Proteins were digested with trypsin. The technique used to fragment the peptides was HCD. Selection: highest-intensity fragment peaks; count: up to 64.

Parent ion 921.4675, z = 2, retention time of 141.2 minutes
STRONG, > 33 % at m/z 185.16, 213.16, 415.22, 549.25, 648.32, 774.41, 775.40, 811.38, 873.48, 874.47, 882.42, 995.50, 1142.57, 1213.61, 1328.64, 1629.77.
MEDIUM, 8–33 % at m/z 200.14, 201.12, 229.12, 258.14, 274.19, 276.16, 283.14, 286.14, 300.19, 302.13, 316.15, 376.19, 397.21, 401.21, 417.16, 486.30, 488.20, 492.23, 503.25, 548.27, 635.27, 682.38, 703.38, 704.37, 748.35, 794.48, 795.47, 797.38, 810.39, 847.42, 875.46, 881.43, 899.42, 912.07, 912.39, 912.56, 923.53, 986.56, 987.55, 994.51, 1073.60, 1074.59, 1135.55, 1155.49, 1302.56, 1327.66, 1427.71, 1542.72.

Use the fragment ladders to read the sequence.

Precursor neutral mass is 1840.920 Da (m/z 921.4675, charge state 2+).

y ladder (C-terminus first), start = water + proton (19.018):
y2 276.16: +257.14 = a gap consistent with E + K, or R + T
y4 492.23: +216.07 = a gap consistent with D + T, or E + S
y5 549.25: +57.02 = G
y6 648.32: +99.07 = V
y7 811.38: +163.06 = Y
y8 882.42: +71.04 = A
y9 995.50: +113.08 = L/I
y10 1142.57: +147.07 = F
y11 1213.61: +71.04 = A
y12 1328.64: +115.03 = D
y13 1427.71: +99.07 = V
y15 1629.77: +202.06 = a gap consistent with A + M, or D + S
Gap between the last y ion and the whole peptide (MH+): 212.16 = a gap consistent with L/I + V

b ladder, starting at 1.007 for a proton, read from the N-terminus:
b2 213.16: +212.15 = a gap consistent with L/I + V
b3 300.19: +87.03 = S
b4 415.22: +115.03 = D
b? 847.42: +432.20 = residues left unassigned

Result: [212.15]SDVDAFLAYVG[216.07][257.14], incomplete where a mass is shown. L stands for leucine or isoleucine, which have the same mass.

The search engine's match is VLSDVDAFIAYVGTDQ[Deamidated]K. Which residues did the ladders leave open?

Gap 212.15 -> VL (212.152)
Gap 216.07 -> TD (216.075)
Gap 257.14 -> Q[Deamidated]K (257.138)
Total: 1840.909 Da calculated, 1840.920 Da from the precursor.

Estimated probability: 99%
Interpreted peaks: 276.16 (y2+) | 492.23 (y4+) | 549.25 (y5+) | 648.32 (y6+) | 811.38 (y7+) | 882.42 (y8+) | 995.50 (y9+) | 1142.57 (y10+) | 1213.61 (y11+) | 1328.64 (y12+) | 1427.71 (y13+) | 1629.77 (y15+) | 213.16 (b2+) | 300.19 (b3+) | 415.22 (b4+) | 847.42 (b8+) | 258.14 (y2-H2O+) | 397.21 (b4-H2O+) | 185.16 (a2+) | 201.12 (LS internal) | 286.14 (VDA internal) | 302.13 (SDV internal) | 316.15 (LSD internal) | 417.16 (SDVD internal)